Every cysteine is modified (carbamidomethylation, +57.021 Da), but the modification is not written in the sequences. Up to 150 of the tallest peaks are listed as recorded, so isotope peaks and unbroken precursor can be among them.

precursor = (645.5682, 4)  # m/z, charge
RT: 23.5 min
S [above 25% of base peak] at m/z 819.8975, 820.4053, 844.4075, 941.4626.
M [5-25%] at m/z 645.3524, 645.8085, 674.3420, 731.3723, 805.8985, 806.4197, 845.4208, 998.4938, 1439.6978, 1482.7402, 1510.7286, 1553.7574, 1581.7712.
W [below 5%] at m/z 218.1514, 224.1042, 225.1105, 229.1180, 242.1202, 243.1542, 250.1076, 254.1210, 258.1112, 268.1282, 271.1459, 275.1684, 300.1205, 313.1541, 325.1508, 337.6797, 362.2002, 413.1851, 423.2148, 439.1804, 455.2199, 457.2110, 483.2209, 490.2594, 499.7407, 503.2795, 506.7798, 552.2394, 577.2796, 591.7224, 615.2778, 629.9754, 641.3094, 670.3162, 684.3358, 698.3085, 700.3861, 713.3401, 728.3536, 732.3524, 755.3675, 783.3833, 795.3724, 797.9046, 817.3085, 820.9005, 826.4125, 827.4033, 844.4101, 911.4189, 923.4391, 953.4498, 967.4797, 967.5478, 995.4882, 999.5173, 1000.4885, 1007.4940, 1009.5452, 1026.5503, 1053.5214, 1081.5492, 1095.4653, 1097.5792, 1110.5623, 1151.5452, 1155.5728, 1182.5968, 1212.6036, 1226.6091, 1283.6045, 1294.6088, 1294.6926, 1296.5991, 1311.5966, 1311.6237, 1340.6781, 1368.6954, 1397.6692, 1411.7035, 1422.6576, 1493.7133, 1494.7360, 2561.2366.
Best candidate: GRQGLEGDKGDDGAIGPQGDQGPVGAK (40%)
What each peak is: 218.1514 -> y2, 275.1684 -> y3, 1053.5214 -> y11, 1110.5623 -> y12, 1294.6926 -> y14, 1581.7712 -> y17, 819.8975 -> y18(2+), 941.4626 -> b9, 998.4938 -> b10, 795.3724 -> b8-H2O, 953.4498 -> b20-H2O(2+), 641.3094 -> precursor-NH3(4+), 820.4053 -> y18(2+)+i, 820.9005 -> y18(2+)+2i

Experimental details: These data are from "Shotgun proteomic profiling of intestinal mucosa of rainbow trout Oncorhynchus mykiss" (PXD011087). The sample was obtained from Oncorhynchus mykiss. Rainbow trout were bath-exposed to Yersinia ruckeri biotype 1 (CSF007-82) or biotype 2 (A7959-11), or mock-exposed to sterile broth, and the posterior intestinal mucosa was sampled to profile proteome changes. Pools of three fish form three biological replicates per group; these runs are the information-dependent acquisition runs at 3 days post exposure. Proteolysis: trypsin. Instrument used: TripleTOF 5600.